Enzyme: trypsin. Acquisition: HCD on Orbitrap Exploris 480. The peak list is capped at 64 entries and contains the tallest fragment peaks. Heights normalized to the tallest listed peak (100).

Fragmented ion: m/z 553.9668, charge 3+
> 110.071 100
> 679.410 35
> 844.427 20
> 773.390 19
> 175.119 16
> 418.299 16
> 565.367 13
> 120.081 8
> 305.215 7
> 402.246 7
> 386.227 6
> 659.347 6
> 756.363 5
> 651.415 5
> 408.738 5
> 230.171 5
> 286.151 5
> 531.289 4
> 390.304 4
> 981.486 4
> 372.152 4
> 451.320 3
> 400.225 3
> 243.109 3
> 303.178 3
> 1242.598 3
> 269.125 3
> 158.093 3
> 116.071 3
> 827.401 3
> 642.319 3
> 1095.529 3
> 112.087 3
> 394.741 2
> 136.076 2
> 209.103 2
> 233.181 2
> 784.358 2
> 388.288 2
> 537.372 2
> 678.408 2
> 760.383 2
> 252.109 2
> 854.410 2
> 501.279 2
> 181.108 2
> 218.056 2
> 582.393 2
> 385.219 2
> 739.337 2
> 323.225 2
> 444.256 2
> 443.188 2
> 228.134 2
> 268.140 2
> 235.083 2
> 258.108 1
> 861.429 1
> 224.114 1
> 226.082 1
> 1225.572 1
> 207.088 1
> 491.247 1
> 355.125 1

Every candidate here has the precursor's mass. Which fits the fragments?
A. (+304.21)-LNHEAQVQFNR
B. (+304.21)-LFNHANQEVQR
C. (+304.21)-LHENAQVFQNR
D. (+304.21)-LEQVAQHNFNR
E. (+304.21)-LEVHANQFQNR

Select B ((+304.21)-LFNHANQEVQR). Ion types: b and y; matched: 3 for A, 17 for B, 3 for C, 3 for D and 3 for E.

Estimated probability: 99%
What each peak is:
H immonium: 110.071
R-NH3 immonium: 112.087
F immonium: 120.081
y1-NH3: 158.093
y1: 175.119
internal-HA-CO: 181.108
internal-HA: 209.103
internal-NH-CO: 224.114
internal-VQ: 228.134
internal-NQ: 243.109
internal-NH: 252.109
internal-QE: 258.108
y2-NH3: 286.151
y2: 303.178
tag ion: 305.215
internal-NQE: 372.152
y3-NH3: 385.219
a1: 390.304
b4-NH3^2: 400.225
y3: 402.246
b4^2: 408.738
b1: 418.299
internal-ANQE: 443.188
b5^2: 444.256
y8^2: 491.247
b6^2: 501.279
y4: 531.289
a2: 537.372
b2: 565.367
y5-NH3: 642.319
a3: 651.415
y5: 659.347
b3: 679.410
y6-NH3: 756.363
y6: 773.390
y7-NH3: 827.401
y7: 844.427
y8: 981.486
y9: 1095.529
y10-NH3: 1225.572
y10: 1242.598